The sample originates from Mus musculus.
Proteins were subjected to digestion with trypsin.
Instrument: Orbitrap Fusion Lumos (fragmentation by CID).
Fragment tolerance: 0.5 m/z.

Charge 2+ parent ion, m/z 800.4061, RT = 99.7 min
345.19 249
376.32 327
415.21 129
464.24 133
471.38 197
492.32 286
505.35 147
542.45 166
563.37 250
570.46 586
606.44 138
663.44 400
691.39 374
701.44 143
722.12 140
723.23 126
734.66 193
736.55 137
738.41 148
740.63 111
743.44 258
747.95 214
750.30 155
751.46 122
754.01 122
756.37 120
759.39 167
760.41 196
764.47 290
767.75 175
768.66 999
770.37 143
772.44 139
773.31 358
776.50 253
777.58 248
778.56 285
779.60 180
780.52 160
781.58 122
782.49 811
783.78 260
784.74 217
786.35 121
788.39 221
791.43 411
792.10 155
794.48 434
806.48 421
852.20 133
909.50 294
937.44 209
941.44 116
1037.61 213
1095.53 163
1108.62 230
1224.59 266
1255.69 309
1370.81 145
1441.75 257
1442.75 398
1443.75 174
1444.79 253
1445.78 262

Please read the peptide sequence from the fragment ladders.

The neutral mass of the precursor (m/z 800.4061, 2+) is 1598.798 Da.

The y series is read from the C-terminus and starts from water plus a proton (19.018):
y1 376.32: +357.30 = K(+229.16)
y2 505.35: +129.03 = E
y3 606.44: +101.09 = T
y4 663.44: +57.00 = G
y5 794.48: +131.04 = M
y6 909.50: +115.02 = D
y7 1037.61: +128.11 = Q
y8 1108.62: +71.01 = A
y9 1255.69: +147.07 = F
Last y ion to whole peptide (MH+): 344.11 = D with the terminal +229.16

Here is the b series, read from the N-terminus and starting from a proton (1.007):
b1 345.19: +344.18 = D with the terminal +229.16
b2 492.32: +147.13 = F
b3 563.37: +71.05 = A
b4 691.39: +128.02 = Q
b5 806.48: +115.09 = D
b6 937.44: +130.96 = M
b8 1095.53: +158.09 = possibly A + S, or G + T (order not shown)
b9 1224.59: +129.06 = E
From: last b ion; to: whole peptide (MH+ - H2O); difference: 357.20 = K(+229.16)

matched_peptide = (+229.16)-DFAQDMGTEK(+229.16); calculated_mass = 1598.802 Da.

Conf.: 0.99
Peaks accounted for: 376.32 [y(1)]; 505.35 [y(2)]; 606.44 [y(3)]; 663.44 [y(4)]; 794.48 [y(5)]; 909.50 [y(6)]; 1037.61 [y(7)]; 1108.62 [y(8)]; 1255.69 [y(9)]; 345.19 [b(1)]; 492.32 [b(2)]; 563.37 [b(3)]; 691.39 [b(4)]; 806.48 [b(5)]; 937.44 [b(6)]; 1095.53 [b(8)]; 1224.59 [b(9)]; 776.50 [y(5)-H2O]; 788.39 [b(5)-H2O]; 464.24 [a(2)]; 791.43 [p-H2O^2]